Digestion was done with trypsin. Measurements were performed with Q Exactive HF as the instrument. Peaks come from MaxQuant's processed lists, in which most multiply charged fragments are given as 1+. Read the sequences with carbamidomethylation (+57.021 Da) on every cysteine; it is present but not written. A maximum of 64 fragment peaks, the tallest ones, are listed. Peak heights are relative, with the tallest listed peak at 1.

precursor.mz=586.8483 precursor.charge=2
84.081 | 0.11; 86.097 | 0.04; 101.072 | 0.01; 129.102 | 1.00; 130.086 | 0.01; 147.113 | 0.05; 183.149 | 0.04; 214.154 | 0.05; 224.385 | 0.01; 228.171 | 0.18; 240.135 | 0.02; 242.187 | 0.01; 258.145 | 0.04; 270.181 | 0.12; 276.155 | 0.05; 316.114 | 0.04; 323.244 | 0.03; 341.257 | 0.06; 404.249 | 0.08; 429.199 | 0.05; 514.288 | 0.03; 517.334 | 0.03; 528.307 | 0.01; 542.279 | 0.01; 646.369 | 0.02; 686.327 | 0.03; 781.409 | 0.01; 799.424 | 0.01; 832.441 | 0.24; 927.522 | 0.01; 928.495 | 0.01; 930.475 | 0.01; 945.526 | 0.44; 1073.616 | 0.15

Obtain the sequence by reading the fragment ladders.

The precursor sits at m/z 586.8483 with charge 2+, so the neutral mass is 1171.682 Da.

y ladder, starting at 19.018 for water plus a proton, read from the C-terminus:
y1 147.113: +128.095 = K
y2 276.155: +129.042 = E
y3 404.249: +128.094 = K
y4 517.334: +113.085 = L/I
y5 646.369: +129.035 = E
y 832.441: +186.072 = perhaps W, or A + D, or E + G (order unknown)
y 945.526: +113.085 = L/I
y 1073.616: +128.090 = K
The gap from the last y ion to the whole peptide (MH+) is 99.07, which corresponds to V

The b series is read from the N-terminus and starts from a proton (1.007):
b2 228.171: +227.164 = perhaps K + V (order unknown)
b3 341.257: +113.086 = L/I

Combined: VKL<186.072>ELKEK. These steps give only the mass of each gap. Each L may be isoleucine.

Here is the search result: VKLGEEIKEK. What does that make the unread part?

Gap 186.072 -> GE (186.064)
Total: 1171.681 Da calculated, 1171.682 Da from the precursor.

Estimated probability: 99%
Ions assigned:
147.113 → y1
276.155 → y2
404.249 → y3
517.334 → y4
646.369 → y5
832.441 → y7
945.526 → y8
1073.616 → y9
228.171 → b2
341.257 → b3
129.102 → y1-H2O
130.086 → y1-NH3
258.145 → y2-H2O
927.522 → y8-H2O
928.495 → y8-NH3
528.307 → y9-H2O++
323.244 → b3-H2O
242.187 → int KL
316.114 → int GEE
429.199 → int LGEE
84.081 → K-NH3 immonium
86.097 → L/I immonium